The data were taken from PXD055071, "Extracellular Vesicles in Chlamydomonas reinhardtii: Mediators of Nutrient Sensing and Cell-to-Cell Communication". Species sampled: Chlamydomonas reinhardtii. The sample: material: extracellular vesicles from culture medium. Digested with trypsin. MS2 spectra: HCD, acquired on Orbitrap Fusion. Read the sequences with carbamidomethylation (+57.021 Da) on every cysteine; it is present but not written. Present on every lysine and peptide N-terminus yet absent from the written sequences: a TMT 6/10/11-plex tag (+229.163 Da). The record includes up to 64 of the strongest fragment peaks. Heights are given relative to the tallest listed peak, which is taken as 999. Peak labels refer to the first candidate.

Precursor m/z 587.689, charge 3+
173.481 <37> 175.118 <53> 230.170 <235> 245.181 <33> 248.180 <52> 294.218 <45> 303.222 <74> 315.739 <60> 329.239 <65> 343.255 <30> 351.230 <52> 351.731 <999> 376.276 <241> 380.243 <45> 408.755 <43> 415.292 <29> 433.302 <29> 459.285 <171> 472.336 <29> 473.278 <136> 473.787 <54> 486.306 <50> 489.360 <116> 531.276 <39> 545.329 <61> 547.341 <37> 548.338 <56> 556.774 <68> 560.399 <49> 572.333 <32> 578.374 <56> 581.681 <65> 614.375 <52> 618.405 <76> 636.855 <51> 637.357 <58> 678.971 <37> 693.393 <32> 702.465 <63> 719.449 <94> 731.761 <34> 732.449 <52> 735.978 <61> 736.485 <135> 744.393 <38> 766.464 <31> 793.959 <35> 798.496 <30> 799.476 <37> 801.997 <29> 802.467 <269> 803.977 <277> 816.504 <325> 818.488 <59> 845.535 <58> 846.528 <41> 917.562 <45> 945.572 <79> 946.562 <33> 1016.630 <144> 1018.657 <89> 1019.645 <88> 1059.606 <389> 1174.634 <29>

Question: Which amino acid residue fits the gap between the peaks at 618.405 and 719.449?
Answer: Gap 101.044: threonine (T), residue mass 101.048.

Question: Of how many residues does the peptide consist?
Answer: A total of 9 residues.

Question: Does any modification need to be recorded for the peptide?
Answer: Yes, it bears deamidation on N2.

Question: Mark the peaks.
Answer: 376.28 y1 | 489.36 y2 | 245.18 y2^2+ | 618.41 y3 | 719.45 y4 | 816.50 y5 | 408.76 y5^2+ | 1059.61 y7 | 1174.63 y8 | 294.22 b1^2+ | 351.73 b2^2+ | 380.24 b3^2+ | 473.28 b4^2+ | 572.33 b6^2+ | 636.86 b7^2+ | 693.39 b8^2+ | 472.34 y2-NH3 | 798.50 y5-H2O | 799.48 y5-NH3 | 581.68 precursor-H2O^3+ | 230.17 intact tag | 637.36 b7^2+ isotope

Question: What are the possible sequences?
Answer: KN(deam)GWPTELK (confidence 0.99)

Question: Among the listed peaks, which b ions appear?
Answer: b1, b2, b3, b4, b6, b7 and b8.

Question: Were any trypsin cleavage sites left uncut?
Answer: 1, after K1.